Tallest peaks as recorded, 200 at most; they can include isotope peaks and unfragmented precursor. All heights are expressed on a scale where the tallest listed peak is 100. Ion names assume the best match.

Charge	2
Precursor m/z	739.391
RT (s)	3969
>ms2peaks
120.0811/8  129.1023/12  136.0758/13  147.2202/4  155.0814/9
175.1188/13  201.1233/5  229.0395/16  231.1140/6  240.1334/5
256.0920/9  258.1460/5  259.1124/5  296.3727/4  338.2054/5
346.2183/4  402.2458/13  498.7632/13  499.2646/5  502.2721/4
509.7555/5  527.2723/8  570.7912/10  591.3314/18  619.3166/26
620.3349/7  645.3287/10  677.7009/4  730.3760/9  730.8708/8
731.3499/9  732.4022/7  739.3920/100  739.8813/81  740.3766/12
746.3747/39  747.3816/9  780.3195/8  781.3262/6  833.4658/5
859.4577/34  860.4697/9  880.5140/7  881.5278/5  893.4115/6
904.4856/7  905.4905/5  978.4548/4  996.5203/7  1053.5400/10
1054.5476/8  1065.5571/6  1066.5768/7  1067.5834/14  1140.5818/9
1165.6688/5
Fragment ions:
- 175.12: y1
- 201.12: internal LS
- 240.13: internal LSG-H2O
- 258.15: internal LSG
- 338.21: b3
- 402.25: y3
- 498.76: y8^2
- 499.26: y4-H2O
- 527.27: y9^2
- 570.79: y10^2
- 619.32: b6
- 645.33: y5
- 730.38: precursor-H2O^2
- 732.40: b7
- 739.39: precursor^2
- 746.37: y6
- 747.38: y6 iso1
- 859.46: y7
- 996.52: y8
- 1053.54: y9
- 1054.55: y9 iso1
- 1140.58: y10
Best hit: (pyro)-QLLSGHLTQDQVR
ID confidence: very strong, 99%
Modified residues: cyclisation to pyroglutamate on the N-terminus | Theoretical neutral mass: 1476.7685 Da | Backbone bonds with an ion: 8 of 12 | Source protein: Dedicator of cytokinesis protein 3 (DOCK3, Q8IZD9) | Position in protein: 128-140 | Protein's organism: Homo sapiens

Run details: Sample source (organism): Homo sapiens. Experimental condition: material: frontal cortex; clinical group: Alzheimer's disease. The peptides come from proteins digested with trypsin. Fragmentation: HCD; instrument: Orbitrap Eclipse.